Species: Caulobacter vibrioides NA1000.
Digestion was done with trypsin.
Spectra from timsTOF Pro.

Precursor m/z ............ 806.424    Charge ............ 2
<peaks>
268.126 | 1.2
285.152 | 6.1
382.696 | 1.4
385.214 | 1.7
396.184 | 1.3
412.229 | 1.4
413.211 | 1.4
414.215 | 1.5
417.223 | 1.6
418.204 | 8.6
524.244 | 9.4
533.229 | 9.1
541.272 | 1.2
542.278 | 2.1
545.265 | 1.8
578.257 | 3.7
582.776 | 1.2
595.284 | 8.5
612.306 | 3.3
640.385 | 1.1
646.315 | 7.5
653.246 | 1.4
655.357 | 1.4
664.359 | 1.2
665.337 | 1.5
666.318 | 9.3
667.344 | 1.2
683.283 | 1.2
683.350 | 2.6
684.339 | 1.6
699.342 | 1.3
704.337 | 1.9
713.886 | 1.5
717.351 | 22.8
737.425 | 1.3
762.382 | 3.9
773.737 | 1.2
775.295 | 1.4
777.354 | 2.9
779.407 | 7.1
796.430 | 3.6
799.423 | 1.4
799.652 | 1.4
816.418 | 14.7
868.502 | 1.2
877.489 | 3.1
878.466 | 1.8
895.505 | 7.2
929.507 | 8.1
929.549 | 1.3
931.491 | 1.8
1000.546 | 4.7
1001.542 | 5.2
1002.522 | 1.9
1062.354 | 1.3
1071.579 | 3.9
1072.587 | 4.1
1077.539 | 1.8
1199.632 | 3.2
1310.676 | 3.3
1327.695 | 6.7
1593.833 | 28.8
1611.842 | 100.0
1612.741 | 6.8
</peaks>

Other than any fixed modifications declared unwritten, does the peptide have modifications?
Negative.

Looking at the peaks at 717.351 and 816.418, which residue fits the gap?
Difference 99.067, in line with valine (V) (residue mass 99.068).

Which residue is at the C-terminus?
R, that is, arginine.

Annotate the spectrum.
418.204	y(4)
533.229	y(5) +D
646.315	y(6) +I
717.351	y(7) +A
816.418	y(8) +V
929.507	y(9) +L
1000.546	y(10) +A
1071.579	y(11) +A
1199.632	y(12) +Q
1327.695	y(13) +Q
664.359	y(13) 2+
713.886	y(14) 2+ +V
285.152	b(3) +QGV
413.211	b(4) +Q
541.272	b(5) +Q
612.306	b(6) +A
683.350	b(7) +A
796.430	b(8) +L
895.505	b(9) +V
699.342	y(7)-H2O
1310.676	y(13)-NH3
268.126	b(3)-NH3
396.184	b(4)-NH3
524.244	b(5)-NH3
595.284	b(6)-NH3
665.337	b(7)-H2O
666.318	b(7)-NH3
779.407	b(8)-NH3
877.489	b(9)-H2O
878.466	b(9)-NH3
1611.842	precursor
1001.542	y(10) isotope
1072.587	y(11) isotope

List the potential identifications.
QGVQQAALVAIDGEGR (confidence 99%)